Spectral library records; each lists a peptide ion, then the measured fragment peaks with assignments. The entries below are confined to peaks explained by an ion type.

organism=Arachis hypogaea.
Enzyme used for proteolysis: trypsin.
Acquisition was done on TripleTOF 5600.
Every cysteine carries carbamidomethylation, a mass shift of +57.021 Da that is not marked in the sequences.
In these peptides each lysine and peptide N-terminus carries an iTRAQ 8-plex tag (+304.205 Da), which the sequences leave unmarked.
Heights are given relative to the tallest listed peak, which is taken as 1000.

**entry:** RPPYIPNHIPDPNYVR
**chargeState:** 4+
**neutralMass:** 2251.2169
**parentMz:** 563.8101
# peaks
110.071	895 "imm(H)"
136.075	164 "imm(Y)"
175.117	136 "y1"
184.108	54 "internal PN-CO"
212.103	253 "internal PN"
427.249	50 "b8^3+"
461.308	139 "b1"
648.350	1000 "y5"
790.482	81 "a4"
818.474	139 "b4"
860.430	83 "y7"
903.565	217 "a5"
931.561	219 "b5"
1028.597	76 "b6"
1114.661	51 "a7"
1142.652	455 "b7"
1279.716	53 "b8"
END
Certainty: very strong

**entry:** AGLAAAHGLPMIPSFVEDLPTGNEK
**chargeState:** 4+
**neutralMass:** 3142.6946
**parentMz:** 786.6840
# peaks
110.073	233 "imm(H)"
342.185	160 "internal LPM"
451.321	300 "y1"
546.352	145 "b3"
617.390	103 "b4"
688.417	206 "b5"
759.455	294 "b6"
896.539	144 "b7"
949.526	240 "y6"
953.546	741 "b8"
1038.638	202 "a9"
1066.633	1000 "b9"
1163.664	118 "b10"
1294.722	317 "b11"
1379.803	205 "a12"
1407.789	336 "b12"
1573.874	201 "b14-H2O"
1591.878	107 "b14"
2082.091	93 "b18"
END
Certainty: very strong

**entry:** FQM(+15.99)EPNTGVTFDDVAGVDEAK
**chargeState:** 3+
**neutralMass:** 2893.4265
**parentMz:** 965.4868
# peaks
424.286	159 "a1"
451.310	570 "y1"
452.286	396 "b1"
580.346	367 "b2"
651.390	219 "y3"
727.377	159 "b3"
828.428	185 "a4"
856.421	1000 "b4"
865.504	151 "y5"
922.508	322 "y6"
993.550	444 "y7"
1067.530	261 "b6"
1150.550	244 "b7-H2O"
1161.585	174 "b8-CH4SO"
1168.544	187 "b7"
1207.581	235 "b8-H2O"
1225.605	172 "b8"
1322.680	147 "y10"
1324.654	221 "b9"
1425.699	146 "b10"
END
Certainty: very strong

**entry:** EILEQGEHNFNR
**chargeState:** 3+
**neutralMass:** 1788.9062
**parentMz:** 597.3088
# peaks
110.070	668 "imm(H)"
175.116	294 "y1"
434.255	1000 "b1"
436.228	246 "y3"
547.341	427 "b2"
550.272	415 "y4"
660.428	173 "b3"
687.343	199 "y5"
983.455	205 "y8-H2O"
END
Certainty: very strong

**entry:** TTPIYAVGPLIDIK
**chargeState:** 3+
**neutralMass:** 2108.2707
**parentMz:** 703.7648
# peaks
127.087	156 "internal GP-CO"
136.076	858 "imm(Y)"
155.082	311 "internal GP"
388.245	181 "y4-NH3^2+"
406.266	147 "b1"
451.317	602 "y1"
489.293	282 "b2-H2O"
507.309	617 "b2"
564.394	446 "y2"
586.346	92 "b3-H2O"
604.357	106 "b3"
679.422	286 "y3"
717.447	1000 "b4"
792.521	253 "y4"
852.503	82 "y13^2+"
880.505	278 "b5"
923.543	82 "a6"
951.538	658 "b6"
1002.646	89 "y6"
1050.595	106 "b7"
1059.678	155 "y7"
1107.619	209 "b8"
END
Certainty: very strong

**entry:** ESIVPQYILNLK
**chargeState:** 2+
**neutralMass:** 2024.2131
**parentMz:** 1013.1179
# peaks
305.215	24 "whole tag"
389.184	19 "internal PQY"
434.258	80 "b1"
451.310	41 "y1"
493.290	11 "a2"
502.272	11 "internal PQYI"
503.280	25 "b2-H2O"
521.290	72 "b2"
564.403	27 "y2"
606.381	24 "a3"
616.351	32 "b3-H2O"
634.373	131 "b3"
678.449	30 "y3"
705.451	15 "a4"
715.434	12 "b4-H2O"
733.445	225 "b4"
791.544	30 "y4"
904.633	13 "y5"
958.551	24 "b6"
1004.604	19 "precursor-NH3^2+"
1121.596	14 "b7"
1292.800	181 "y8"
1391.881	23 "y9"
2025.228	1000 "precursor"
END
Certainty: very strong